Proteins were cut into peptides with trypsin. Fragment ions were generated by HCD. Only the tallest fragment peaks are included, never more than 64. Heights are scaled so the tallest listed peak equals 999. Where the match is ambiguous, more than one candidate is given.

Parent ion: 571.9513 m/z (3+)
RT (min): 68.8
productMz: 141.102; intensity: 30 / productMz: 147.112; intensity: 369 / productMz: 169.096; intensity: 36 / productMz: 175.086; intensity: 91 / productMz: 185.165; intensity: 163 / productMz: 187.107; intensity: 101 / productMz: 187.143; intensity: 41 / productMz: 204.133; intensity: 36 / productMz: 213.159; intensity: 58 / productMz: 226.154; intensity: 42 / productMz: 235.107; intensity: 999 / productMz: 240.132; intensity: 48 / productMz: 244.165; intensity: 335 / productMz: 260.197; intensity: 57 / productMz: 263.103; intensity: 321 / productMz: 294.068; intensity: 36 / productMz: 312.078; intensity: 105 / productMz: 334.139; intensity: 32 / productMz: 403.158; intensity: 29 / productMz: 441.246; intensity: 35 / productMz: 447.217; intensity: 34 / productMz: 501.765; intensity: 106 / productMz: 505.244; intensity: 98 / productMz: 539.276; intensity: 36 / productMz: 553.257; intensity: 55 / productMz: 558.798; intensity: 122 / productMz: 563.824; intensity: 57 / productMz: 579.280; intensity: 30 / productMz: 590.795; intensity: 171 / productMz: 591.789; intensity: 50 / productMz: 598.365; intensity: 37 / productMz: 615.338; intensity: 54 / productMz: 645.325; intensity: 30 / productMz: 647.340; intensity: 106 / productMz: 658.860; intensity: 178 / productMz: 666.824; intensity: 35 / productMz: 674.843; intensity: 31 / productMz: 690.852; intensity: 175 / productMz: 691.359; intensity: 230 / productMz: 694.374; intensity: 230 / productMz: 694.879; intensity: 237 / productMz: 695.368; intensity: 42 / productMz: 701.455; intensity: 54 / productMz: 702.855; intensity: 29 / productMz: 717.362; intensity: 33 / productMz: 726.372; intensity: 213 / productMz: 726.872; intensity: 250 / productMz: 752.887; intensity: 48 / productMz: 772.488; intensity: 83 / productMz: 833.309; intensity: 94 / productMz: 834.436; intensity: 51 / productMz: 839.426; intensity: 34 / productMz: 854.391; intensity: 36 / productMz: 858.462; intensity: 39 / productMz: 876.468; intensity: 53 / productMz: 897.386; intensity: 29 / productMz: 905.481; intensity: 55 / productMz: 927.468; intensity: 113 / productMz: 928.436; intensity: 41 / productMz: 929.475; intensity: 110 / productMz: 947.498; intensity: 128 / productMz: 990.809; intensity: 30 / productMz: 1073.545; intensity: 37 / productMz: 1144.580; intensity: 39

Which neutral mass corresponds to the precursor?
1712.832 Da, which is the difference m/z − 1.00728 multiplied by 3.

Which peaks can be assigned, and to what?
147.112 is y1, 244.165 is y2, 505.244 is y4, 854.391 is y7, 590.795 is y10^2+, 647.340 is y11^2+, 690.852 is y12^2+, 726.372 is y13^2+, 263.103 is b2, 334.139 is b3, 226.154 is y2-18, 441.246 is y4-64, 558.798 is y10-64^2+, 615.338 is y11-64^2+, 658.860 is y12-64^2+, 694.374 is y13-64^2+, 717.362 is y13-18^2+, 403.158 is b4-18, 539.276 is b10-17^2+, 235.107 is a2, 691.359 is y12^2+ isotope, 694.879 is y13-64^2+ isotope, 726.872 is y13^2+ isotope

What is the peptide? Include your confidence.
DFASLGLRPHDM(+15.99)NPK
Conf.: 99%
Runners-up: none